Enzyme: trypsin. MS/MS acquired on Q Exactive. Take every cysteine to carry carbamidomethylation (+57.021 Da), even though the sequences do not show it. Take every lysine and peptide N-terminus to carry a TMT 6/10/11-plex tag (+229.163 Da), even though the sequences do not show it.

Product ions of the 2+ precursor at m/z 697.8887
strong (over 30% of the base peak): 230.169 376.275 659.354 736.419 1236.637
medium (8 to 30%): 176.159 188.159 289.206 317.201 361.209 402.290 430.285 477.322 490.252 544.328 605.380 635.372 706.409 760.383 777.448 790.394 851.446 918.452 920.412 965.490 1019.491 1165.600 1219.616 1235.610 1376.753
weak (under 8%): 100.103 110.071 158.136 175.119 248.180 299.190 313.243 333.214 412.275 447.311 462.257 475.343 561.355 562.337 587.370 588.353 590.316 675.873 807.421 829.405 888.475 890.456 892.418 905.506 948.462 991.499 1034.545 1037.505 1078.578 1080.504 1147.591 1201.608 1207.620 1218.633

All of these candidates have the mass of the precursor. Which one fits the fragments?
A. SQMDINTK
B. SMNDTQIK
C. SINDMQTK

C fits best. A count of matched b and y ions gives 6 for A, 4 for B and 14 for C.

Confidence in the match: very high, 99%
Fragment matches: cleaved tag = 230.17, a1 = 289.21, b1 = 317.20, y1 = 376.28, a2 = 402.29, b2-18 = 412.28, b2 = 430.29, y2 = 477.32, b3 = 544.33, y3-18 = 587.37, y3-17 = 588.35, y3 = 605.38, b4 = 659.35, y4 = 736.42, b5 = 790.39, y5 = 851.45, a6 = 890.46, b6 = 918.45, y6-17 = 948.46, y6 = 965.49, a7 = 991.50, b7 = 1019.49, y7 = 1078.58